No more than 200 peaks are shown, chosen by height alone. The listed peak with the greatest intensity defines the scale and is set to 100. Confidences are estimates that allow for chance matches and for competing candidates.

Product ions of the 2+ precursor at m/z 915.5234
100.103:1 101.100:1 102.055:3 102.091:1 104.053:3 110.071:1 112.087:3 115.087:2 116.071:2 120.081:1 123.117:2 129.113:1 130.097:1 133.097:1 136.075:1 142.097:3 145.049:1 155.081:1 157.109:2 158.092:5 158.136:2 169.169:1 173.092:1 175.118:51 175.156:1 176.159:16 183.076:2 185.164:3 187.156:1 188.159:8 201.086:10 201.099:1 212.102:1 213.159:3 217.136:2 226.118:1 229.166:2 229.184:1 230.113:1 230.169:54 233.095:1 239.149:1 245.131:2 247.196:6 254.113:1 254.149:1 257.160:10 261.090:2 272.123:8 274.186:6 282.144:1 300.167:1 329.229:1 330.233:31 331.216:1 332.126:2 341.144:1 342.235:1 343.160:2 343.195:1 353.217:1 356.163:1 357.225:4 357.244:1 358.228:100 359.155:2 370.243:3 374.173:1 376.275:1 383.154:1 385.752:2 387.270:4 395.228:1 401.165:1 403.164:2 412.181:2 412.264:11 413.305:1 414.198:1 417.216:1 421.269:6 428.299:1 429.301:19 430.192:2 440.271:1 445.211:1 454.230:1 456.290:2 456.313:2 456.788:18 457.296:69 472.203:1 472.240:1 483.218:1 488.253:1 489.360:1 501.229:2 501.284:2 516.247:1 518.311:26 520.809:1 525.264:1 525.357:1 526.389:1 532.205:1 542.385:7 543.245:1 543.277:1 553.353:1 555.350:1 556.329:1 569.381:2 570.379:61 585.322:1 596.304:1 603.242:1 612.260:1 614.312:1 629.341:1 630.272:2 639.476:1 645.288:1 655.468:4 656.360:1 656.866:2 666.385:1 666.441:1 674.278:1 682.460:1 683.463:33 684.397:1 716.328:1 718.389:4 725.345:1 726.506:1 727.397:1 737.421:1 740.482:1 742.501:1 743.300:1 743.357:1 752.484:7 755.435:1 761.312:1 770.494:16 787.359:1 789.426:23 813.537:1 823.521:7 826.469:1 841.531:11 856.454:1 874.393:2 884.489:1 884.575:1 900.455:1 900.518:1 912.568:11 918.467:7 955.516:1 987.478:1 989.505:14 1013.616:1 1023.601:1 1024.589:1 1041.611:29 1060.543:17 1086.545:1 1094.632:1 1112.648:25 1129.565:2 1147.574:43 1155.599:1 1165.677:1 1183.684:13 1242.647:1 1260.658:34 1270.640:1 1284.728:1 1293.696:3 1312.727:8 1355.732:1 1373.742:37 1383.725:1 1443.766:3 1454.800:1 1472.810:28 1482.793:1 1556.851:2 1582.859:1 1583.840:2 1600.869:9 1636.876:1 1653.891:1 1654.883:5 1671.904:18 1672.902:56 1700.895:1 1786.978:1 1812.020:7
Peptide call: (tmt)-QVLLSAAEAAEMIVR
P(correct): 99%
Formula: C77[13C]4H141N20[15N]O24S
Monoisotopic mass: 1829.0284 Da
Precursor mass error: +2.1 ppm
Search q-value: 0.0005
Marked peaks: imm(E) at 102.055; imm(M) at 104.053; imm(R-NH3) at 112.087; imm(R) at 129.113; y1-H2O at 157.109; y1-NH3 at 158.092; internal AE-CO at 173.092; y1 at 175.118; internal AE-H2O at 183.076; internal VL-CO at 185.164; internal AE at 201.086; internal SAA-H2O at 212.102; internal VL at 213.159; internal MI-CO at 217.136; internal SAA at 230.113; cleaved tag at 230.169; internal EM-CO at 233.095; internal MI at 245.131; internal AAE-H2O at 254.113; y2-NH3 at 257.160; internal EM at 261.090; internal AAE at 272.123; y2 at 274.186; a1 at 330.233; internal AEM at 332.126; internal AAEA at 343.160; internal LSAA at 343.195; internal EMI-H2O at 356.163; b1 at 358.228; internal SAAE at 359.155; y3-NH3 at 370.243; internal EMI at 374.173; y3 at 387.270; internal EAAE at 401.165; internal AAEM at 403.164; a2 at 429.301; b2-NH3 at 440.271; internal AEMI at 445.211; b2 at 457.296; y4-NH3 at 501.284; y4 at 518.311; a3 at 542.385; b3-NH3 at 553.353; b3 at 570.379; y5-H2O at 629.341; a4 at 655.468; b4-NH3 at 666.441; b4 at 683.463; y6 at 718.389; a5 at 742.501; b5-H2O at 752.484; b5 at 770.494; y7 at 789.426; a6 at 813.537; b6-H2O at 823.521; b6 at 841.531; a7 at 884.575; y8-H2O at 900.455; b7 at 912.568; y8 at 918.467; y9 at 989.505; a8 at 1013.616; b8-H2O at 1023.601; b8-NH3 at 1024.589; b8 at 1041.611; y10 at 1060.543; b9-H2O at 1094.632; b9 at 1112.648; y11-H2O at 1129.565; y11 at 1147.574; b10-H2O at 1165.677; b10 at 1183.684; y12-H2O at 1242.647; y12 at 1260.658; a11 at 1284.728; b11 at 1312.727; y13-H2O at 1355.732; y13 at 1373.742; b12 at 1443.766; y14-H2O at 1454.800; y14 at 1472.810; b13 at 1556.851

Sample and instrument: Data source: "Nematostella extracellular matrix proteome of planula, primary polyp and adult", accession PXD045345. Taxon: Nematostella vectensis. Sample conditions: material: decellularized mesoglea (extracellular matrix). Cleaved with trypsin. Instrument: Q Exactive.